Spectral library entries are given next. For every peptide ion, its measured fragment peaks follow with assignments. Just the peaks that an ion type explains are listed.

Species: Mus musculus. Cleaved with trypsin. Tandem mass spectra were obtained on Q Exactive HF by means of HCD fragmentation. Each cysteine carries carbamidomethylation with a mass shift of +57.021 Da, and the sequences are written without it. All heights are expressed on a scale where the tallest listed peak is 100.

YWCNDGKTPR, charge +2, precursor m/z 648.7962
productMz 133.04, RelativeIntensity 14, label imm(C(cam)); productMz 136.08, RelativeIntensity 51, label imm(Y);
productMz 158.09, RelativeIntensity 2, label y1-NH3+; productMz 159.09, RelativeIntensity 41, label imm(W);
productMz 175.12, RelativeIntensity 19, label y1+; productMz 186.12, RelativeIntensity 3, label int. GK;
productMz 255.15, RelativeIntensity 7, label y2-NH3+; productMz 272.17, RelativeIntensity 29, label y2+;
productMz 275.08, RelativeIntensity 5, label int. CN; productMz 319.12, RelativeIntensity 3, label int. WC-CO;
productMz 322.16, RelativeIntensity 59, label a2+; productMz 347.12, RelativeIntensity 4, label int. WC;
productMz 350.15, RelativeIntensity 25, label b2+; productMz 356.19, RelativeIntensity 2, label y3-NH3+;
productMz 373.22, RelativeIntensity 18, label y3+; productMz 390.11, RelativeIntensity 8, label int. CND;
productMz 447.13, RelativeIntensity 3, label int. CNDG; productMz 474.22, RelativeIntensity 8, label y8++;
productMz 501.31, RelativeIntensity 4, label y4+; productMz 510.18, RelativeIntensity 3, label b3+;
productMz 558.34, RelativeIntensity 72, label y5+; productMz 558.75, RelativeIntensity 5, label y9-NH3++;
productMz 567.26, RelativeIntensity 7, label y9++; productMz 673.36, RelativeIntensity 15, label y6+;
productMz 769.40, RelativeIntensity 3, label y7-H2O+; productMz 770.38, RelativeIntensity 9, label y7-NH3+;
productMz 787.41, RelativeIntensity 42, label y7+; productMz 929.43, RelativeIntensity 8, label y8-H2O+;
productMz 930.41, RelativeIntensity 19, label y8-NH3+; productMz 947.44, RelativeIntensity 100, label y8+;
productMz 1133.52, RelativeIntensity 8, label y9+
Chance of being right: 99%

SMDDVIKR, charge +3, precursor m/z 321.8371
productMz 112.09, RelativeIntensity 6, label imm(R-NH3); productMz 157.11, RelativeIntensity 5, label y1-H2O+;
productMz 158.09, RelativeIntensity 21, label y1-NH3+; productMz 175.12, RelativeIntensity 100, label y1+;
productMz 191.09, RelativeIntensity 15, label a2+; productMz 201.07, RelativeIntensity 4, label b2-H2O+;
productMz 219.08, RelativeIntensity 5, label b2+; productMz 258.19, RelativeIntensity 5, label y4++;
productMz 286.19, RelativeIntensity 9, label y2-NH3+; productMz 303.21, RelativeIntensity 32, label y2+;
productMz 330.13, RelativeIntensity 4, label int. DDV; productMz 362.10, RelativeIntensity 6, label int. MDD;
productMz 399.27, RelativeIntensity 6, label y3-NH3+; productMz 416.30, RelativeIntensity 59, label y3+;
productMz 515.37, RelativeIntensity 31, label y4+; productMz 630.39, RelativeIntensity 19, label y5+;
productMz 745.42, RelativeIntensity 18, label y6+
Chance of being right: 99%

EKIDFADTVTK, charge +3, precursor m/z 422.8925
productMz 120.08, RelativeIntensity 100, label imm(F); productMz 129.10, RelativeIntensity 59, label y1-H2O+;
productMz 130.09, RelativeIntensity 22, label y1-NH3+; productMz 147.11, RelativeIntensity 31, label y1+;
productMz 230.15, RelativeIntensity 12, label a2+; productMz 240.13, RelativeIntensity 20, label b2-H2O+;
productMz 248.16, RelativeIntensity 44, label y2+; productMz 258.15, RelativeIntensity 9, label b2+;
productMz 347.23, RelativeIntensity 9, label y3+; productMz 353.22, RelativeIntensity 9, label b3-H2O+;
productMz 448.28, RelativeIntensity 13, label y4+; productMz 468.25, RelativeIntensity 19, label b4-H2O+;
productMz 545.29, RelativeIntensity 9, label y5-H2O+; productMz 563.30, RelativeIntensity 24, label y5+;
productMz 615.31, RelativeIntensity 10, label b5-H2O+; productMz 634.34, RelativeIntensity 9, label y6+
Chance of being right: 99%

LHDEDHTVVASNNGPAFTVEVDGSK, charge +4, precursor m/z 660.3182
productMz 110.07, RelativeIntensity 24, label imm(H); productMz 120.08, RelativeIntensity 61, label imm(F);
productMz 129.10, RelativeIntensity 100, label y1-H2O+; productMz 130.09, RelativeIntensity 14, label y1-NH3+;
productMz 147.11, RelativeIntensity 26, label y1+; productMz 226.12, RelativeIntensity 16, label int. GPA;
productMz 244.13, RelativeIntensity 13, label y5-H2O++; productMz 251.15, RelativeIntensity 37, label b2+;
productMz 291.17, RelativeIntensity 43, label y3+; productMz 316.17, RelativeIntensity 15, label int. PAF;
productMz 328.19, RelativeIntensity 52, label int. VEV; productMz 406.19, RelativeIntensity 25, label y4+;
productMz 415.68, RelativeIntensity 24, label b7-H2O++; productMz 424.68, RelativeIntensity 20, label b7++;
productMz 474.21, RelativeIntensity 13, label b8++; productMz 505.26, RelativeIntensity 30, label y5+;
productMz 523.75, RelativeIntensity 15, label b9++; productMz 616.30, RelativeIntensity 11, label y6-H2O+;
productMz 634.30, RelativeIntensity 36, label y6+; productMz 733.37, RelativeIntensity 30, label y7+;
productMz 834.42, RelativeIntensity 47, label y8+; productMz 947.42, RelativeIntensity 15, label b8+;
productMz 981.49, RelativeIntensity 32, label y9+; productMz 1046.49, RelativeIntensity 15, label b9+
Chance of being right: 99%

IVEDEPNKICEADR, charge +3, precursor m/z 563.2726
productMz 158.09, RelativeIntensity 14, label y1-NH3+; productMz 175.12, RelativeIntensity 90, label y1+;
productMz 185.17, RelativeIntensity 100, label a2+; productMz 213.16, RelativeIntensity 25, label b2+;
productMz 340.20, RelativeIntensity 25, label int. PNK; productMz 344.15, RelativeIntensity 11, label int. VED;
productMz 361.18, RelativeIntensity 26, label y3+; productMz 446.22, RelativeIntensity 9, label y7++;
productMz 453.28, RelativeIntensity 12, label int. PNKI; productMz 490.23, RelativeIntensity 21, label y4+;
productMz 551.77, RelativeIntensity 17, label y9++; productMz 607.29, RelativeIntensity 11, label y10-H2O++;
productMz 650.26, RelativeIntensity 84, label y5+; productMz 763.34, RelativeIntensity 67, label y6+;
productMz 891.44, RelativeIntensity 26, label y7+; productMz 1005.48, RelativeIntensity 17, label y8+;
productMz 1102.53, RelativeIntensity 33, label y9+
Chance of being right: 99%

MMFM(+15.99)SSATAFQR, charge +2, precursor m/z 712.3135
productMz 120.08, RelativeIntensity 69, label imm(F); productMz 158.09, RelativeIntensity 6, label y1-NH3+;
productMz 175.12, RelativeIntensity 33, label y1+; productMz 219.11, RelativeIntensity 8, label int. AF;
productMz 235.08, RelativeIntensity 6, label int. M(+15.99)S; productMz 235.09, RelativeIntensity 54, label a2+;
productMz 263.09, RelativeIntensity 54, label b2+; productMz 295.11, RelativeIntensity 16, label int. FM(+15.99);
productMz 303.18, RelativeIntensity 10, label y2+; productMz 410.16, RelativeIntensity 18, label b3+;
productMz 450.25, RelativeIntensity 12, label y3+; productMz 521.28, RelativeIntensity 19, label y4+;
productMz 622.33, RelativeIntensity 28, label y5+; productMz 693.37, RelativeIntensity 27, label y6+;
productMz 780.40, RelativeIntensity 35, label y7+; productMz 849.42, RelativeIntensity 10, label y8-H2O+;
productMz 867.43, RelativeIntensity 100, label y8+; productMz 950.47, RelativeIntensity 40, label y9-CH4SO+;
productMz 1014.47, RelativeIntensity 10, label y9+; productMz 1097.54, RelativeIntensity 35, label y10-CH4SO+;
productMz 1161.54, RelativeIntensity 6, label y10+
Chance of being right: 99%